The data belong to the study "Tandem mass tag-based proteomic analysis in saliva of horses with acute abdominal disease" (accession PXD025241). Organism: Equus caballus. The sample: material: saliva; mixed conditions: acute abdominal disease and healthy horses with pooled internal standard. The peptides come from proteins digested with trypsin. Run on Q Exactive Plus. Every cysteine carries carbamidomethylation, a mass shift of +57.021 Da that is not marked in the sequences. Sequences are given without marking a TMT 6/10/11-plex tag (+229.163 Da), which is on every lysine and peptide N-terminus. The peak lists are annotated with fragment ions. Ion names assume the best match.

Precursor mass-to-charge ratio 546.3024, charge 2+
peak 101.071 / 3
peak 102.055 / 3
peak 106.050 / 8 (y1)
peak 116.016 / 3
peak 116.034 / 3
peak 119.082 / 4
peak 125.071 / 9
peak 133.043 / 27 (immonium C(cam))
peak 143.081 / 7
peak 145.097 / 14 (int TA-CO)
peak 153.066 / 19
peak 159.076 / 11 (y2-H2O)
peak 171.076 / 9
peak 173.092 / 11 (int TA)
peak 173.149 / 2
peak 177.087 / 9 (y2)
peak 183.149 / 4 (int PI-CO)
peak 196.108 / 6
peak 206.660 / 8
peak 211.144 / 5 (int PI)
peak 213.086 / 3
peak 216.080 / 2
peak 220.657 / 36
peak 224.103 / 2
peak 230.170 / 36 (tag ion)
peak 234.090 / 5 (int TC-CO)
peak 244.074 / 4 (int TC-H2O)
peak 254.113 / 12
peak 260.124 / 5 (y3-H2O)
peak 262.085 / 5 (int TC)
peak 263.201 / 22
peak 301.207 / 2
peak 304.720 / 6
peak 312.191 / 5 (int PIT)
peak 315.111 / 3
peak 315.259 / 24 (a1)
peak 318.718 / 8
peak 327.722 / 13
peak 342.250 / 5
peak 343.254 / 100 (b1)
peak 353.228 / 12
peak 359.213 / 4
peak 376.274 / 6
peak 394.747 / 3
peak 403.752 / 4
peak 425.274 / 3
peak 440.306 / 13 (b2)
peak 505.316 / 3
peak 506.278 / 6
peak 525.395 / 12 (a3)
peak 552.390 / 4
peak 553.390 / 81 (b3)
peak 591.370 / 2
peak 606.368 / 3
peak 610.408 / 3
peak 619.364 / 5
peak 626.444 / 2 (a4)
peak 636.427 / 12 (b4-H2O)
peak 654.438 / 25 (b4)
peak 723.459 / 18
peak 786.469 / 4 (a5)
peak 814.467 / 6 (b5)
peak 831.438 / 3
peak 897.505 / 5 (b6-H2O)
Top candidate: IPITCTAS
Confidence: firm
PTMs: only the fixed ones
Monoisotopic mass: 1090.5895 Da
Error: +0.7 ppm
Explained intensity: 62%
Cleavage: one end was not made by the enzyme
Stretches of unproven order: none